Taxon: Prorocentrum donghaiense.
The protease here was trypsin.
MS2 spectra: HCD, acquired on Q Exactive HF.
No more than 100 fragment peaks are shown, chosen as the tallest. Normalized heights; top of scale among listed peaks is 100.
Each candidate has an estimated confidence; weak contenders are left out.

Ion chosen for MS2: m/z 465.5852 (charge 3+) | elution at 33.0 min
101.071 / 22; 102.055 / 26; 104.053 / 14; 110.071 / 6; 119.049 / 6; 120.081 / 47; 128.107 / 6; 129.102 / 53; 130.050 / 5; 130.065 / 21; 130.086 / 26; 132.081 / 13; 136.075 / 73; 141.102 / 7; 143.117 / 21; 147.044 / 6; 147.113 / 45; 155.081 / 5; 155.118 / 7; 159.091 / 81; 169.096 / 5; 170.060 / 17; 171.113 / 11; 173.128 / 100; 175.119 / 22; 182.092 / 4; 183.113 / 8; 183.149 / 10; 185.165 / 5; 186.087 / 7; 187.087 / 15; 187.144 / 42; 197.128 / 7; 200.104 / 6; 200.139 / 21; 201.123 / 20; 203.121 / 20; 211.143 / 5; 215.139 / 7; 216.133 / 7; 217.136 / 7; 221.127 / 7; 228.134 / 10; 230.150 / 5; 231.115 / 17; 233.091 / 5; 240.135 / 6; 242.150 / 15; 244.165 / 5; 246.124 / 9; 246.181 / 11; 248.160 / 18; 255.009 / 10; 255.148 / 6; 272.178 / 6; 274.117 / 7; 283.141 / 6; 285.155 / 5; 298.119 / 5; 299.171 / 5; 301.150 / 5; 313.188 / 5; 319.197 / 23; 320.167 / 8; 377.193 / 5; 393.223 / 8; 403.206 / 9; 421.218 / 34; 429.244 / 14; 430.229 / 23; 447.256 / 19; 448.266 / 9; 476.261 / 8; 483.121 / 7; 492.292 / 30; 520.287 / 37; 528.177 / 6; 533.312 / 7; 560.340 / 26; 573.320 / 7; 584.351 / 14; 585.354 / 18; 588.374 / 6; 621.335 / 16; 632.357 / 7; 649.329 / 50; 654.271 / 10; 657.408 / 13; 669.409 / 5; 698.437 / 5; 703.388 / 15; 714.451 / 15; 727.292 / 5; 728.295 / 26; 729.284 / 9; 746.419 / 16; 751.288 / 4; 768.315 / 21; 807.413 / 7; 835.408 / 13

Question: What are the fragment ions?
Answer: 101.071: Imm-Q; 102.055: Imm-E; 129.102: y1-H2O; 130.086: y1-NH3; 136.075: Imm-Y; 147.113: y1; 159.091: Imm-W; 230.150: y2-H2O; 248.160: y2; 283.141: int(QAT-H2O); 301.150: int(QAT); 313.188: int(LQA); 319.197: y3; 320.167: b2; 393.223: a3; 403.206: b3-H2O; 421.218: b3; 429.244: y4-H2O; 430.229: y4-NH3; 447.256: y4; 492.292: a4; 520.287: b4; 560.340: y5; 621.335: a5; 649.329: b5; 746.419: y6; 807.413: a6; 835.408: b6

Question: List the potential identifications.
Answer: RYTVEWLQATK
Posterior probability: 99%

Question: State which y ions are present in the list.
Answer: y1, y2, y3, y4, y5 and y6.

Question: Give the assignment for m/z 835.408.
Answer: That peak, m/z 835.408, is b6: the first 6 residues (RYTVEW), charge 1+.